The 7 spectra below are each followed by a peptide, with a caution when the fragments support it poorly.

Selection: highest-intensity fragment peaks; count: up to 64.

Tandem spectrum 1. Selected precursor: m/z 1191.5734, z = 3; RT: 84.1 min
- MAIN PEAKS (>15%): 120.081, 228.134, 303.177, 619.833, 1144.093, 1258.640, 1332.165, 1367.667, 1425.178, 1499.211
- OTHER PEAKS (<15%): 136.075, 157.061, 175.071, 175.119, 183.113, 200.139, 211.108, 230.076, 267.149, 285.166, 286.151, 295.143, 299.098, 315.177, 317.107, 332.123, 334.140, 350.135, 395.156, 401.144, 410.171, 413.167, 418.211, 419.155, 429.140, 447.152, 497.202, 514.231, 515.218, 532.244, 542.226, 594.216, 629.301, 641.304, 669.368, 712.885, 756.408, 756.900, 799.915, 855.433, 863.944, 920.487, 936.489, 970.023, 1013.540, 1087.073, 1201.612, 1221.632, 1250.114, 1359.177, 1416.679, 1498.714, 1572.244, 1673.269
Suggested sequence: LNN(+0.98)SFFDAFNDNFSVIQSSSVPTGVVRPNDQR
Confidence: 90%
Modified residues: deamidation on N3 | Calculated mass: 3571.6968 Da | Explained intensity: 88% | Protein: Epidermal growth factor receptor pathway substrate clone 15, isoform A (Eps-15, Q9W111) | Position in protein: 1128-1159 | Taxon: Drosophila melanogaster
What each peak is:
mz,ion
303.177,y2+
619.833,y11++
120.081,F immonium
1499.211,y27++ M+1
1144.093,y21++
1332.165,y24++
1367.667,y25++
1258.640,y23++
228.134,b2+
1425.178,y26++
920.487,y17++
1013.540,y19++
863.944,y16++
799.915,y15++
1498.714,y27++
1201.612,y22++
629.301,y5+
175.119,y1+
1221.632,y11-NH3+
1572.244,y28++
211.108,b2-NH3+
332.123,internal N(+0.98)SF-H2O
1087.073,y20++
970.023,y18++
410.171,internal FFD
514.231,y4-H2O+
267.149,internal FF-CO
286.151,y2-NH3+
532.244,y4+
855.433,y16-NH3++
1416.679,y26-NH3++
1359.177,y25-NH3++
285.166,y2-H2O+
299.098,internal NN(+0.98)S-H2O
756.408,y14++
497.202,internal N(+0.98)SFF
515.218,y4-NH3+
712.885,y13++
317.107,internal NN(+0.98)S
334.140,internal FDA
350.135,internal N(+0.98)SF
200.139,a2+
1673.269,y30++
418.211,y3+
157.061,internal SS-H2O
413.167,b4-NH3+
175.071,internal SS
295.143,internal FF
230.076,internal NN(+0.98)
669.368,y12++
1250.114,y23-NH3++

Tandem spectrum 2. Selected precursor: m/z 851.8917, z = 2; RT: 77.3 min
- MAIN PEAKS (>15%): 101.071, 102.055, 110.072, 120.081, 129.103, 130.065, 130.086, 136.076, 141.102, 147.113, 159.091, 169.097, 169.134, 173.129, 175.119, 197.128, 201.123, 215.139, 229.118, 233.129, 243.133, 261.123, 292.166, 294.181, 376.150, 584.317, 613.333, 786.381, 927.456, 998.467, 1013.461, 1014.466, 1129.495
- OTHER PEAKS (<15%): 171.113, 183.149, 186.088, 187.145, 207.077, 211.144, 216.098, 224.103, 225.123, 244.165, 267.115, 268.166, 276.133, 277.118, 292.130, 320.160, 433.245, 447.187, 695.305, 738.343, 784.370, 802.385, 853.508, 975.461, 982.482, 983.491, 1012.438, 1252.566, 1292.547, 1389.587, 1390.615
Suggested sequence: ELAPYDPDW(+31.99)FYVR
Confidence: 90%
Modified residues: dioxidation on W9 | Calculated mass: 1701.7675 Da | Explained intensity: 39% | Protein: Small ribosomal subunit protein eS19A (RpS19a, P39018) | Position in protein: 44-56 | Taxon: Drosophila melanogaster
What each peak is:
mz,ion
136.076,Y immonium
215.139,a2+
376.150,internal PYD
120.081,F immonium
1014.466,y7+
243.133,b2+
175.119,y1+
159.091,W immonium
102.055,a1+
1129.495,y8+
584.317,y4+
695.305,y10++
802.385,y5+
1389.587,y10+
1292.547,y9+
225.123,b2-H2O+
447.187,internal APYD

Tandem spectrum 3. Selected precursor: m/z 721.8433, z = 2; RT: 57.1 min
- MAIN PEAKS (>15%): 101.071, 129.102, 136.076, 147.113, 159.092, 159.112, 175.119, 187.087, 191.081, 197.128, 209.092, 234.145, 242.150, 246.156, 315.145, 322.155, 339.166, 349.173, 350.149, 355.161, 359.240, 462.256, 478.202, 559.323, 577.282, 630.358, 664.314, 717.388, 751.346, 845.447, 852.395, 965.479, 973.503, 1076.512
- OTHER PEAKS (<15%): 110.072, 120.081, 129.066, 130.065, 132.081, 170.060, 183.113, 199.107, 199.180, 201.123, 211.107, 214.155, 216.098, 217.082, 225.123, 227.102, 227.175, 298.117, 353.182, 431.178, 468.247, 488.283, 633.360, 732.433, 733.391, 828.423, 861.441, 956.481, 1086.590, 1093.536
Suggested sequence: YWQLTSSN(+0.98)LDSK
Confidence: 99%
Modified residues: deamidation on N8 | Calculated mass: 1441.6725 Da | Explained intensity: 41%
What each peak is:
mz,ion
101.071,Q immonium
136.076,Y immonium
322.155,a2+
350.149,b2+
234.145,y2+
462.256,y4+
159.092,W immonium
852.395,y8+
965.479,y9+
577.282,y5+
349.173,y3+
751.346,y7+
1076.512,b9-H2O+
129.102,y1-H2O+
664.314,y6+
147.113,y1+
1093.536,y10+
431.178,internal SN(+0.98)LD

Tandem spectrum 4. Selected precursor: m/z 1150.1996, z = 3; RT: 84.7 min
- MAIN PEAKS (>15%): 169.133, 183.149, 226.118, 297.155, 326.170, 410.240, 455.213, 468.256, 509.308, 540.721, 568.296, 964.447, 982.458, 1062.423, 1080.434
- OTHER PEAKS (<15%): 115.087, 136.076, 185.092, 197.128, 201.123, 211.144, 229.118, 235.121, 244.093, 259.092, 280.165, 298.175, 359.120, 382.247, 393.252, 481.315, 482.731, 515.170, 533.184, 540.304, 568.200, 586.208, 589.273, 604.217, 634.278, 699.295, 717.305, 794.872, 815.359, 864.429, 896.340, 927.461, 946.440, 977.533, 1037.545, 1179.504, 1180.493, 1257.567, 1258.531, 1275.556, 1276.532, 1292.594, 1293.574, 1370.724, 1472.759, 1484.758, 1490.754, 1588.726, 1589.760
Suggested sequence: SSDGADALFNDSLPVEELPQALVPSSSSS(+79.97)PHSK
Confidence: 55%
Could also be: SSDGADALFNDSLPVEELPQALVPSSSS(+79.97)SPHSK [10%]; SSDGADALFNDSLPVEELPQALVPSSS(+79.97)SSPHSK [10%]; SSDGADALFNDSLPVEELPQALVPSS(+79.97)SSSPHSK [10%]
Protein: IP09819p (Dmel\CG15602, Q4QQ70) | Position in protein: 89-121 | Taxon: Drosophila melanogaster
What each peak is for the first candidate:
mz,ion
1080.434,y10+
297.155,internal PQA
226.118,y4-NH3++
455.213,internal PVEE
982.458,y10-H3PO4+
468.256,y4+
410.240,internal LPQA
509.308,internal PQALV
568.296,internal PVEEL
326.170,internal PVE
183.149,internal LP-CO
169.133,internal PV-CO
1062.423,y10-H2O+
540.721,y10++
298.175,internal SLP
197.128,internal PV
586.208,b7-H2O+
280.165,internal SLP-H2O
717.305,b8+
1179.504,y11+
1588.726,y15+
211.144,internal LP
515.170,b6-H2O+
244.093,internal DGA
1276.532,b13-NH3+
699.295,b8-H2O+
604.217,b7+
201.123,internal SL
1275.556,b13-H2O+
533.184,b6+
1292.594,y12+
259.092,internal EE
185.092,internal PS
229.118,internal VE
359.120,internal DGAD
794.872,y15++
1490.754,y15-H3PO4+
235.121,internal PH

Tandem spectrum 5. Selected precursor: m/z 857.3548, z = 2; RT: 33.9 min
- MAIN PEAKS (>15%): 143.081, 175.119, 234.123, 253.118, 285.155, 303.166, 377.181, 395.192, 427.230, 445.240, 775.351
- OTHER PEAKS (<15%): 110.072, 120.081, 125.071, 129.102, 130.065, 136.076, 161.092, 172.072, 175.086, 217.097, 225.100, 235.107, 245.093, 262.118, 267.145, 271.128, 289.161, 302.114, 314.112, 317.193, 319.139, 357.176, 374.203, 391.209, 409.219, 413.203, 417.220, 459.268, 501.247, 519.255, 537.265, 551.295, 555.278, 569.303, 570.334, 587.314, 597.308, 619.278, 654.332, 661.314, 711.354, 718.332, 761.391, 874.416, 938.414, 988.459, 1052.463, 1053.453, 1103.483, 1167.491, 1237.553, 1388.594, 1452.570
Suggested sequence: NFGGGNN(+0.98)NYGGPM(+15.99)GANR
Confidence: 65%
Could also be: NFGGGNNN(+0.98)YGGPM(+15.99)GANR [30%]
What each peak is for the first candidate:
mz,ion
234.123,a2+
775.351,y8+
175.119,y1+
711.354,y8-CH4SO+
938.414,y9+
120.081,F immonium
262.118,b2+
417.220,y4+
874.416,y9-CH4SO+
718.332,y7+
988.459,y10-CH4SO+
289.161,y2+
661.314,y6+
1103.483,y11-CH4SO+
654.332,y7-CH4SO+
597.308,y6-CH4SO+
1052.463,y10+
1388.594,y15-CH4SO+
1167.491,y11+
136.076,Y immonium
319.139,b3+
172.072,internal GGG
245.093,b2-NH3+
302.114,b3-NH3+

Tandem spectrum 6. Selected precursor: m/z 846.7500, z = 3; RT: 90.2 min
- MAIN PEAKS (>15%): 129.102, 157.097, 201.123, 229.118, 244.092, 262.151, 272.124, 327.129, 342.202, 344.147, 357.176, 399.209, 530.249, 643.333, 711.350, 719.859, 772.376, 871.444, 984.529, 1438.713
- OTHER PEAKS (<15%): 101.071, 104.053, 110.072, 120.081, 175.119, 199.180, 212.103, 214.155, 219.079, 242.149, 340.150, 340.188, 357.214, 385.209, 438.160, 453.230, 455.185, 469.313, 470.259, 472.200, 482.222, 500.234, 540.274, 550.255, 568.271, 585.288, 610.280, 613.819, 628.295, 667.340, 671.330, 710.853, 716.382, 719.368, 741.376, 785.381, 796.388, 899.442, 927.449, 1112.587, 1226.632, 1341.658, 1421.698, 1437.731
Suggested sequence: GVDLDQLLDMPN(+0.98)NQLVELMHSR
Confidence: 98%
Modified residues: deamidation on N12 | Calculated mass: 2537.2254 Da | Explained intensity: 88% | Protein: 40S ribosomal protein S15 (RpS15, Q7JZW2) | Position in protein: 22-43 | Taxon: Drosophila melanogaster
What each peak is:
mz,ion
719.859,y12++
272.124,b3+
772.376,y6+
129.102,a2+
871.444,y7+
157.097,b2+
1438.713,y12+
229.118,internal DL
244.092,internal DQ
201.123,internal DL-CO
984.529,y8+
530.249,y4+
643.333,y5+
399.209,y3+
357.176,internal LDQ
342.202,internal LLD
711.350,y12-NH3++
262.151,y2+
327.129,internal PN(+0.98)N
344.147,internal DLD
785.381,y13++
1112.587,y9+
1341.658,y11+
1226.632,y10+
568.271,internal PN(+0.98)NQL
455.185,internal PN(+0.98)NQ
104.053,M immonium
385.209,b4+
613.819,y10++
472.200,internal DLDQ
175.119,y1+
470.259,internal LDQL
671.330,y11++
710.853,y12-H2O++
667.340,internal PN(+0.98)NQLV
101.071,Q immonium
357.214,a4+
500.234,b5+
741.376,b7+
242.149,internal QL
628.295,b6+
899.442,y15++
110.072,H immonium
610.280,b6-H2O+
214.155,internal QL-CO
482.222,b5-H2O+

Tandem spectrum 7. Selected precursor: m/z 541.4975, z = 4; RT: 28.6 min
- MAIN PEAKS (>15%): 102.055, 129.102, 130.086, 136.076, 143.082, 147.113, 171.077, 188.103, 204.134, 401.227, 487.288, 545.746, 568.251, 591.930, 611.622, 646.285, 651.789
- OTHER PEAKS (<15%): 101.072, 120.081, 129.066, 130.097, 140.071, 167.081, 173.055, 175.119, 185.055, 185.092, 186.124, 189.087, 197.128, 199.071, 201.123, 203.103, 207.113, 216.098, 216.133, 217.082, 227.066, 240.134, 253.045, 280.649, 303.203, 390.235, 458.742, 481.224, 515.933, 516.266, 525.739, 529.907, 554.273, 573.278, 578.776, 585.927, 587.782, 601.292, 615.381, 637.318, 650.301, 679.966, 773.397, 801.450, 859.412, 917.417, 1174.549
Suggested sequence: NTDN(+0.98)GDGSKVEEDGEKPSVGK
Confidence: 85%
Could also be: N(+0.98)TDNGDGSKVEEDGEKPSVGK [10%]
Modified residues: deamidation on N4 | Calculated mass: 2161.9611 Da | Explained intensity: 49%
What each peak is for the first candidate:
mz,ion
129.102,y1-H2O+
487.288,y5+
204.134,y2+
188.103,a2+
147.113,y1+
611.622,y18+++
401.227,y8++
102.055,E immonium
130.086,y1-NH3+
216.098,b2+
573.278,y17+++
199.071,b2-NH3+
458.742,y9++
637.318,y12++
516.266,y15+++ M+1
587.782,y11++
859.412,y17++
515.933,y15+++
615.381,y6+
303.203,y3+
186.124,y2-H2O+
801.450,y8+
773.397,y15++
1174.549,y11+
390.235,y4+
578.776,y11-H2O++
554.273,y16+++

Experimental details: Taxonomy: Drosophila melanogaster. The digestion used trypsin. Spectra were recorded on Q Exactive using HCD fragmentation.